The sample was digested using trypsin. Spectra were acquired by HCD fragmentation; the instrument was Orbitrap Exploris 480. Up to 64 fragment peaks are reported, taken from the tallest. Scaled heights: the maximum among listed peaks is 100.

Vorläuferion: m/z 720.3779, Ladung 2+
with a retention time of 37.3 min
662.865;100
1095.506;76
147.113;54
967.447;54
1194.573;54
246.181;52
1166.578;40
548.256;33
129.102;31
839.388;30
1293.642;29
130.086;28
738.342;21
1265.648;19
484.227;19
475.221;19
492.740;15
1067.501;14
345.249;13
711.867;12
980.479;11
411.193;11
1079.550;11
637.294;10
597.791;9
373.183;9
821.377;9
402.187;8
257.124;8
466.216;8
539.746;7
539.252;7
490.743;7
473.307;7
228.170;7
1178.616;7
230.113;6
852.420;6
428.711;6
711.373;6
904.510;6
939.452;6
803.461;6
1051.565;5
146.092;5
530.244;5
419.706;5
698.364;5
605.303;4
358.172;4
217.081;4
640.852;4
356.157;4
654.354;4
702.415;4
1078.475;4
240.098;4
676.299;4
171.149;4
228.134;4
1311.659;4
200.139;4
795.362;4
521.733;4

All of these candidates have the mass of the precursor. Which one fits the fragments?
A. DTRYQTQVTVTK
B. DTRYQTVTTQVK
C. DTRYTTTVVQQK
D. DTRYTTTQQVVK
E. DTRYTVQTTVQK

D, that is, DTRYTTTQQVVK.

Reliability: firm, 99%
Annotation:
mz,ion
662.865,y11^2+
1095.506,b9
147.113,y1
967.447,b8
1194.573,b10
246.181,y2
1166.578,a10
548.256,b9^2+
129.102,y1-H2O
839.388,b7
1293.642,b11
130.086,y1-NH3
738.342,b6
1265.648,a11
484.227,b8^2+
475.221,b8-H2O^2+
345.249,y3
711.867,prec-NH3^2+
411.193,b7-H2O^2+
637.294,b5
597.791,b10^2+
373.183,b3
821.377,b7-H2O
257.124,QQ internal
539.746,b9-NH3^2+
539.252,b9-H2O^2+
473.307,y4
228.170,y2-H2O
230.113,TQ internal
711.373,prec-H2O^2+
904.510,y8
939.452,a8
803.461,y7
358.172,TQQ internal
217.081,b2
356.157,b3-NH3
654.354,y11-NH3^2+
702.415,y6
1078.475,b9-NH3
228.134,QV internal
200.139,QV-CO internal